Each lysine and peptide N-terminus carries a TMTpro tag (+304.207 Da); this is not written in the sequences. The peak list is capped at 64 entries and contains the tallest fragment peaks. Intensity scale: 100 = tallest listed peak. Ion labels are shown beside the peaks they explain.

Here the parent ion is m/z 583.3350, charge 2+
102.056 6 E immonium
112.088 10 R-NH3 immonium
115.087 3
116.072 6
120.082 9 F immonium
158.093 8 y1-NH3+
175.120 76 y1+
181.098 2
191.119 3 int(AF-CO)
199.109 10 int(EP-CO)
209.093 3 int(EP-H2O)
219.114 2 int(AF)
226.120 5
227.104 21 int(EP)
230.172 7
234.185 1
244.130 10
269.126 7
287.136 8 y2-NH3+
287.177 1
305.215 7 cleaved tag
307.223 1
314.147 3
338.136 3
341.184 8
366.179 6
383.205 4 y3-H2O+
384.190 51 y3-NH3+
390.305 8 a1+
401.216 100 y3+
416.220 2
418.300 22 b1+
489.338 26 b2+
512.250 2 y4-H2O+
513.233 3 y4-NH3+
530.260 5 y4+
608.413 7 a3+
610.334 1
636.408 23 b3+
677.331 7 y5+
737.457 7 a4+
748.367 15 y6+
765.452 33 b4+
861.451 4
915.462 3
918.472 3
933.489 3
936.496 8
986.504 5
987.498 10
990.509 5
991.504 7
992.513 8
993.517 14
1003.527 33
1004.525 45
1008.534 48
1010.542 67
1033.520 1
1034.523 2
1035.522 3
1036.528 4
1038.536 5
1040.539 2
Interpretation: LAFEPER
How sure: near certain, 98%
Mods: only the fixed ones
Formula: C47[13C]7H85N11[15N]2O15
Calculated mass: 1164.6464 Da
Precursor error: +7.8 ppm
Intensity explained: 58%
Bond coverage: 5 of 6
Protein: Zinc-alpha-2-glycoprotein (Azgp1, Q64726)
Organism: Mus musculus
Order not shown by the fragments: P5-E6

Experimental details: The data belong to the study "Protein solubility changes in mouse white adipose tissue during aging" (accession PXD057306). The sample was sourced from Mus musculus. Recorded for this sample: run type: fraction series; material: white adipose tissue; fraction: basic pH reverse phase fraction 26. Protein digestion was performed with trypsin. Instrument used: Q Exactive HF. Fragmentation used: HCD.